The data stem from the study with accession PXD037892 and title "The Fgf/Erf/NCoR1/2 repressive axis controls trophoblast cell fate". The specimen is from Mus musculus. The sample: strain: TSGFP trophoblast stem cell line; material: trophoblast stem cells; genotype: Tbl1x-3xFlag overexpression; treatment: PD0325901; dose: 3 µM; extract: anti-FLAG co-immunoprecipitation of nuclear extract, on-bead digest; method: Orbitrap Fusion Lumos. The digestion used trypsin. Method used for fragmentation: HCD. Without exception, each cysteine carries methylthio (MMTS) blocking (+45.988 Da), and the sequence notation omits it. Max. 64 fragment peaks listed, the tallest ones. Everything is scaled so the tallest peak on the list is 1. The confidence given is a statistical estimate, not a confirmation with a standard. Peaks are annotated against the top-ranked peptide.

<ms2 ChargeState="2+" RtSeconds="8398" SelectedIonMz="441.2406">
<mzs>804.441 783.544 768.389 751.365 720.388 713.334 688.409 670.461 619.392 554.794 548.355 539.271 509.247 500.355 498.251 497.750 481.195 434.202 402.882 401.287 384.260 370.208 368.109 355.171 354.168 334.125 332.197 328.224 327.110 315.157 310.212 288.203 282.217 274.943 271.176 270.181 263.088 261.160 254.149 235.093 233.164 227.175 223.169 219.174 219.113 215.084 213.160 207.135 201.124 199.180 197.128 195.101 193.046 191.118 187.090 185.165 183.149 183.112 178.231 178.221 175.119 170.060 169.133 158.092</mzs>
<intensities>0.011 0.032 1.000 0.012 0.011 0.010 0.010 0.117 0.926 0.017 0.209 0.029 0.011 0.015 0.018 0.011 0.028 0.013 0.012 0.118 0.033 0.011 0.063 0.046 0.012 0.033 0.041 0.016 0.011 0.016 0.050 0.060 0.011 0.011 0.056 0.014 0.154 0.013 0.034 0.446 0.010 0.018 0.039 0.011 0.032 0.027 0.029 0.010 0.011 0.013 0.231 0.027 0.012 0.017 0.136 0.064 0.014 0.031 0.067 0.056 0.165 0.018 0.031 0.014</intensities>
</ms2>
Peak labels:
* 175.12 = y1
* 288.20 = y2
* 401.29 = y3
* 548.36 = y4
* 619.39 = y5
* 768.39 = y6
* 263.09 = b2
* 334.13 = b3
* 481.20 = b4
* 158.09 = y1-NH3
* 271.18 = y2-NH3
* 384.26 = y3-NH3
* 751.37 = y6-NH3
* 235.09 = a2
* 191.12 = internal AF-CO
* 199.18 = internal LL-CO
* 219.11 = internal AF
* 227.18 = internal LL
* 233.16 = internal FL-CO
* 261.16 = internal FL
* 332.20 = internal AFL
* 368.11 = internal CAF
Assignment: ICAFLLR (99%)
Error: +0.4 ppm
Cleavages seen: 6 of 6
Order taken from the database: none